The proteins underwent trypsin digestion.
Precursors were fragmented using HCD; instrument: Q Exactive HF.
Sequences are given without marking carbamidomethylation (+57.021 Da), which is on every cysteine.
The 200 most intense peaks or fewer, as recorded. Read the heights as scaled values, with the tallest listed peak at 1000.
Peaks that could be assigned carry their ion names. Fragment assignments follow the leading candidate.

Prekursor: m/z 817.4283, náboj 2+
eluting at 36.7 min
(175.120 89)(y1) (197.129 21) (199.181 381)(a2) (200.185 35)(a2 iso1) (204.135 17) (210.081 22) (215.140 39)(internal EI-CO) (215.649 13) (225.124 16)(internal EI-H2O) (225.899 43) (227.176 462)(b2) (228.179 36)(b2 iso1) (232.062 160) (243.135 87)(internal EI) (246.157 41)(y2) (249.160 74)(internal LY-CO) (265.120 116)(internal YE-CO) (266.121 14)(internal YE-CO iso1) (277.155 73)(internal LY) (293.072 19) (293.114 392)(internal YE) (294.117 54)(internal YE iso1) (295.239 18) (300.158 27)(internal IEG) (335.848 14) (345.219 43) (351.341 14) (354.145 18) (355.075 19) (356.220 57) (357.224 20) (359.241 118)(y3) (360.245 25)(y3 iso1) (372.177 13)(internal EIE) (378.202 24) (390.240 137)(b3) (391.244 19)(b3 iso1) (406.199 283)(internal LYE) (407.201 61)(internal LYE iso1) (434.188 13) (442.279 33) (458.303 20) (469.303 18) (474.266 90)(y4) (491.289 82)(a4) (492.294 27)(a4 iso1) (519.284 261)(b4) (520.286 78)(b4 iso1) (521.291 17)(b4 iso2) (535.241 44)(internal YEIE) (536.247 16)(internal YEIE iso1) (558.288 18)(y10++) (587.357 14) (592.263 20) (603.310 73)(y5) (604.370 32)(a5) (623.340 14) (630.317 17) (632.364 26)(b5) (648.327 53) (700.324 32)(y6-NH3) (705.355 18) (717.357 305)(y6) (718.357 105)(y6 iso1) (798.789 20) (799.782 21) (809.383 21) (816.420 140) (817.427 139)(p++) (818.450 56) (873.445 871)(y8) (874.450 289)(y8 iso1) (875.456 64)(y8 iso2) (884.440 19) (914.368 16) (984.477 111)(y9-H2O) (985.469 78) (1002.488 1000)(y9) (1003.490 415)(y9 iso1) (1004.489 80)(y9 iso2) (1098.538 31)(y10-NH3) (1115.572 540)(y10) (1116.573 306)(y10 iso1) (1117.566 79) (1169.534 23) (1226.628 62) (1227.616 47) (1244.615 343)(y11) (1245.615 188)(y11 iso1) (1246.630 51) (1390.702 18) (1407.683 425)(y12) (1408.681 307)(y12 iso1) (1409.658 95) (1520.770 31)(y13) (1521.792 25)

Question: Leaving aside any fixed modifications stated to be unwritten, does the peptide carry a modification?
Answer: No reportable modification.

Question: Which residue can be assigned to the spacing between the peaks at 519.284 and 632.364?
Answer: They sit 113.080 apart, and that matches leucine or isoleucine (L/I) (residue mass 113.084).

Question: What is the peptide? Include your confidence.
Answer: ILYEIEGVNEDLAR 99%

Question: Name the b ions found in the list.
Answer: b2, b3, b4 and b5.